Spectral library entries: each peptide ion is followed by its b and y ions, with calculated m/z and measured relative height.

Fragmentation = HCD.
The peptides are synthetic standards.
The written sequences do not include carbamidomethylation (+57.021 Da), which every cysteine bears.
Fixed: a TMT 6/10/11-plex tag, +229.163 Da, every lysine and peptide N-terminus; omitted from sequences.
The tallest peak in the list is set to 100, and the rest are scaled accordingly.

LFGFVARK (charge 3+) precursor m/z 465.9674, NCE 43
302.211 : 2% "y3++"
343.254 : 45% "b1"
351.745 : 1% "y4++"
376.276 : 50% "y1"
453.790 : 5% "y6++"
490.323 : 30% "b2"
510.813 : 2% "b7++"
527.324 : 15% "y7++"
532.377 : 1% "y2"
547.344 : 100% "b3"
603.414 : 3% "y3"
694.413 : 49% "b4"
702.482 : 2% "y4"
793.481 : 10% "b5"
849.551 : 2% "y5"
864.518 : 8% "b6"
906.572 : 7% "y6"
1053.641 : 8% "y7"

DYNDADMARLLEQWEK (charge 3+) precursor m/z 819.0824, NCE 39
345.197 : 88% "b1"
346.202 : 10% "y3++"
376.276 : 91% "y1"
505.318 : 43% "y2"
508.260 : 16% "b2"
622.303 : 17% "b3"
641.290 : 20% "b9++"
665.888 : 6% "y8++"
691.398 : 39% "y3"
697.832 : 4% "b10++"
701.406 : 7% "y9++"
737.330 : 90% "b4"
754.374 : 8% "b11++"
766.926 : 97% "y10++"
808.367 : 19% "b5"
824.440 : 6% "y11++"
859.958 : 53% "y12++"
882.925 : 9% "b13++"
917.472 : 7% "y13++"
923.394 : 100% "b6"
948.499 : 27% "y5"
974.493 : 5% "y14++"
975.964 : 6% "b14++"
1040.486 : 8% "b15++"
1054.435 : 13% "b7"
1056.025 : 19% "y15++"
1061.583 : 17% "y6"
1125.472 : 9% "b8"
1174.667 : 12% "y7"

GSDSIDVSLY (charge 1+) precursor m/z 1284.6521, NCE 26
287.192 : 2% "b1"
374.224 : 2% "b2"
489.251 : 32% "b3"
576.283 : 10% "b4"
689.367 : 21% "b5"
804.394 : 100% "b6"
903.462 : 62% "b7"
990.494 : 43% "b8"
1103.578 : 46% "b9"

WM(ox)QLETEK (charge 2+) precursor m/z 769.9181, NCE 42
376.276 : 100% "y1"
416.250 : 99% "b1"
505.318 : 43% "y2"
563.285 : 9% "b2"
606.366 : 51% "y3"
691.344 : 8% "b3"
735.409 : 27% "y4"
804.428 : 4% "b4"
848.493 : 18% "y5"
933.470 : 2% "b5"
976.551 : 7% "y6"

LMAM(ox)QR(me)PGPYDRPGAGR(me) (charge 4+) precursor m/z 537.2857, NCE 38
189.135 : 14% "y1"
236.137 : 15% "y5++"
246.156 : 2% "y2"
314.188 : 50% "y6++"
317.193 : 2% "y3"
343.254 : 11% "b1"
371.701 : 2% "y7++"
374.215 : 15% "y4"
386.200 : 12% "y11+++"
471.267 : 66% "y5"
474.295 : 12% "b2"
485.592 : 10% "y13+++"
495.775 : 4% "b6++"
501.759 : 10% "y9++"
530.270 : 17% "y10++"
545.332 : 21% "b3"
558.283 : 2% "y15+++"
559.292 : 7% "b12+++"
572.812 : 13% "b8++"
578.797 : 100% "y11++"
601.963 : 3% "y16+++"
621.338 : 2% "b9++"
627.369 : 4% "y6"
653.336 : 3% "b16+++"
692.367 : 9% "b4"
702.870 : 4% "b10++"
727.884 : 2% "y13++"
760.384 : 5% "b11++"
820.426 : 2% "b5"